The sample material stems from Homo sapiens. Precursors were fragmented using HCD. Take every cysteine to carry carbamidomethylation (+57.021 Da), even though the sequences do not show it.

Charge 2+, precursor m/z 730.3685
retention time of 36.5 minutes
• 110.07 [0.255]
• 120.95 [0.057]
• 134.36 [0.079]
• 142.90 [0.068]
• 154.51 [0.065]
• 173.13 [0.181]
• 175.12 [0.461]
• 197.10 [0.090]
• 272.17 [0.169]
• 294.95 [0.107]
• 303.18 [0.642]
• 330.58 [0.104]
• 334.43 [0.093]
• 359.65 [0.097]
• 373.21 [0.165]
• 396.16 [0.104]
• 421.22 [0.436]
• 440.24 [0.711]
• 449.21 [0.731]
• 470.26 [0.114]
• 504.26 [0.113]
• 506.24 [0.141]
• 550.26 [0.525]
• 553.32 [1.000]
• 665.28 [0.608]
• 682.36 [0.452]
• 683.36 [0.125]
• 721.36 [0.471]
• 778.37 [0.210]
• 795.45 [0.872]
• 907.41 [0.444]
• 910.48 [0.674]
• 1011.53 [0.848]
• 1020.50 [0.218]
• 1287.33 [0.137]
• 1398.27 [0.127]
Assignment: [Gln->pyro-Glu]-QLSHTDLELHQR 99%
PTMs: cyclisation to pyroglutamate on the N-terminus
Elemental formula: C62H98N20O21
Monoisotopic mass: 1458.7215 Da
Mass error: +0.6 ppm
Explained intensity: 82%
Measured neutral mass: 1458.722 Da
Order not fixed by the main ion series: Q1-H4
Peak labels:
110.07 → imm(H)
175.12 → y1
303.18 → y2
421.22 → a4
440.24 → y3
449.21 → b4
550.26 → b5
553.32 → y4
665.28 → b6
682.36 → y5
721.36 → precursor-H2O++
778.37 → b7
795.45 → y6
907.41 → b8
910.48 → y7
1011.53 → y8
1020.50 → b9